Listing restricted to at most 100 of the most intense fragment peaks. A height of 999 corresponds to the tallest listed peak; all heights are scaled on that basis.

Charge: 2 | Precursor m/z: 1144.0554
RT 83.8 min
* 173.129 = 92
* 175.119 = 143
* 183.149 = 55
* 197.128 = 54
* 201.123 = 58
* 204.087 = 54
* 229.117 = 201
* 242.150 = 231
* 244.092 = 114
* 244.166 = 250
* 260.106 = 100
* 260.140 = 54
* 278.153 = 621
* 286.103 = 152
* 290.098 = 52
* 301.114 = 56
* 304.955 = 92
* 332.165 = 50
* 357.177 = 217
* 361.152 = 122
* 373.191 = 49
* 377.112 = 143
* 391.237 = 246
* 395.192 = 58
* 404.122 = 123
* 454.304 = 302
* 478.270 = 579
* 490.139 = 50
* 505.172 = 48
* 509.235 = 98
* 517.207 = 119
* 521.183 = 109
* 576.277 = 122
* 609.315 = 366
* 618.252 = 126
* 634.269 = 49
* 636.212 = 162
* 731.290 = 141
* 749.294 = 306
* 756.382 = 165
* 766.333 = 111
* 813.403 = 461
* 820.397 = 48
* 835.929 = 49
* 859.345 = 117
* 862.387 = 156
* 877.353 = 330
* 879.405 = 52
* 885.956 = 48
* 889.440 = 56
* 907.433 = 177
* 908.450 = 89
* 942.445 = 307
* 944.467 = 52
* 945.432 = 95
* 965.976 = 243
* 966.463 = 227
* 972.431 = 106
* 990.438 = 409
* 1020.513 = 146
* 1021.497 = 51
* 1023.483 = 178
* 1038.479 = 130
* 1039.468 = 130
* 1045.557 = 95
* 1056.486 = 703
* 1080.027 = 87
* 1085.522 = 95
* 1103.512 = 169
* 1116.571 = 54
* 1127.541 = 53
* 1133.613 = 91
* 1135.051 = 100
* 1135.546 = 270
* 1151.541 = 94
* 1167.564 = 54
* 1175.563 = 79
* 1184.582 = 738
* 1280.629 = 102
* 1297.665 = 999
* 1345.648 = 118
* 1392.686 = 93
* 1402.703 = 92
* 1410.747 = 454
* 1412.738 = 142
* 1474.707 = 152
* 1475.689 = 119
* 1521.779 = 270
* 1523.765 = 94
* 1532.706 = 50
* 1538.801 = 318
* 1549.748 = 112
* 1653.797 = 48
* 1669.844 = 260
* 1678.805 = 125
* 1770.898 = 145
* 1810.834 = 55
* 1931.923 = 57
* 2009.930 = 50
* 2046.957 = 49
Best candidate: GAIDC(cam)TMQILKNEGFMSLMK
Certainty: very strong
Mods: carbamidomethylation on C5
Chemical formula: C97H163N25O30S4
Calculated monoisotopic mass: 2286.0881 Da
Precursor mass error: +3.6 ppm
Share of listed intensity explained: 72%
From protein: ADP/ATP translocase (DPMN_023716, A0A9D4RBM8)
Species: Dreissena polymorpha
Residues the ladder does not order: G1-A2, M19-K20
What each peak is: 278.15 [y2], 391.24 [y3], 478.27 [y4], 609.32 [y5], 756.38 [y6], 813.40 [y7], 942.45 [y8], 1056.49 [y9], 1184.58 [y10], 1297.67 [y11], 1410.75 [y12], 1538.80 [y13], 1669.84 [y14], 1770.90 [y15], 885.96 [y15(2+)], 965.98 [y16(2+)], 1023.48 [y17(2+)], 1080.03 [y18(2+)], 242.15 [b3], 357.18 [b4], 517.21 [b5], 618.25 [b6], 749.29 [b7], 877.35 [b8], 990.44 [b9], 1103.51 [b10], 1345.65 [b12], 1474.71 [b13], 1678.81 [b15], 2009.93 [b18], 1038.48 [y9-H2O], 1039.47 [y9-NH3], 1167.56 [y10-NH3], 1280.63 [y11-NH3], 1521.78 [y13-NH3], 731.29 [b7-H2O], 859.35 [b8-H2O], 972.43 [b9-H2O], 1085.52 [b10-H2O], 1135.05 [precursor-H2O(2+)], 1135.55 [precursor-NH3(2+)], 173.13 [internal SL-CO], 201.12 [internal SL], 229.12 [internal ID], 244.09 [internal NE], 260.11 [internal MQ], 301.11 [internal NEG], 332.17 [internal MSL], 361.15 [internal TMQ], 373.19 [internal MQI], 377.11 [internal DC(cam)T], 521.18 [internal C(cam)TMQ]

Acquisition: Species: Dreissena polymorpha. Enzymatic digestion was performed using trypsin. Mass spectrometer: Q Exactive.